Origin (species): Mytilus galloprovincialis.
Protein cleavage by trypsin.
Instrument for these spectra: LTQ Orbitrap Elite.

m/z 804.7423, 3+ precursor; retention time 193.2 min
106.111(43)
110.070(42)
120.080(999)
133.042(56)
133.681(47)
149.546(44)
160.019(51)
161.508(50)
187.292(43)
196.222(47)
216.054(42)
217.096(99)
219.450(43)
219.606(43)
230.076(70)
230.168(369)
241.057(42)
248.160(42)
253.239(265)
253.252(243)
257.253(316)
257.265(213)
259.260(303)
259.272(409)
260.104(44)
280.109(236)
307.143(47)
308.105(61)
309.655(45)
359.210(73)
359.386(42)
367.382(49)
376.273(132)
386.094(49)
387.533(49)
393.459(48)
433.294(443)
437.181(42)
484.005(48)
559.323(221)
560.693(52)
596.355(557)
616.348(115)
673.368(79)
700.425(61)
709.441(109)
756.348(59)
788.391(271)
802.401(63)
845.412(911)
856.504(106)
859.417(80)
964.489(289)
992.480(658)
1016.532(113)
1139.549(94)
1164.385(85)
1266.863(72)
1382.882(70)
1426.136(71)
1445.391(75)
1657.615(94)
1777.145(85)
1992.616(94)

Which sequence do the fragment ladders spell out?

The precursor ion (m/z 804.7423, charge 3+) has a neutral mass of 2411.205 Da.

y ladder, read from the C-terminal end, beginning with water plus a proton (19.018):
y1 376.273: +357.255 = K(+229.16)
y2 433.294: +57.021 = G
y3 596.355: +163.061 = Y
y4 709.441: +113.086 = L/I
y5 856.504: +147.063 = F
y6 1016.532: +160.028 = C(+57.02)
MH+ exceeds the last y ion by 1395.68, corresponding to a gap of unknown composition

Beginning at a proton (1.007), read the b ions from the N-terminus:
b1 359.210: +358.203 = E with the terminal +229.16
b3 559.323: +200.113 = a gap (could be L/I + S, or T + V, in either order)
b4 616.348: +57.025 = G
b5 673.368: +57.020 = G
b6 788.391: +115.023 = D
b7 845.412: +57.021 = G
b8 992.480: +147.068 = F
b9 1139.549: +147.069 = F

Given the precursor mass, the b ion at 1139.549 and the y ion at 1016.532 break bonds that are 257.14 apart: a gap (could be R + T, in either order)

From these steps alone: [TMT6plex]-E(200.113 Da)GGDGFF(257.14 Da)C[Carbamidomethyl]FLYGK[TMT6plex]. Each L may be isoleucine.

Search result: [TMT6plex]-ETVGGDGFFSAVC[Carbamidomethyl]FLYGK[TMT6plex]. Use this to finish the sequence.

TV accounts for the 200.113 gap (calc. 200.116).
SAV accounts for the 257.14 gap (calc. 257.138).
Its calculated mass is 2411.224 Da, and the precursor gives 2411.205.

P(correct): 99%
Peaks accounted for: immonium F at 120.080; immonium C(cam) at 133.042; int GGD at 230.076; whole tag at 230.168; int VC[Carbamidomethyl] at 260.104; int C[Carbamidomethyl]F-CO at 280.109; int C[Carbamidomethyl]F at 308.105; b1 at 359.210; y1 at 376.273; y2 at 433.294; b3 at 559.323; y3 at 596.355; b4 at 616.348; b5 at 673.368; y4 at 709.441; b6 at 788.391; b7 at 845.412; y5 at 856.504; a8 at 964.489; b8 at 992.480; y6 at 1016.532; b9 at 1139.549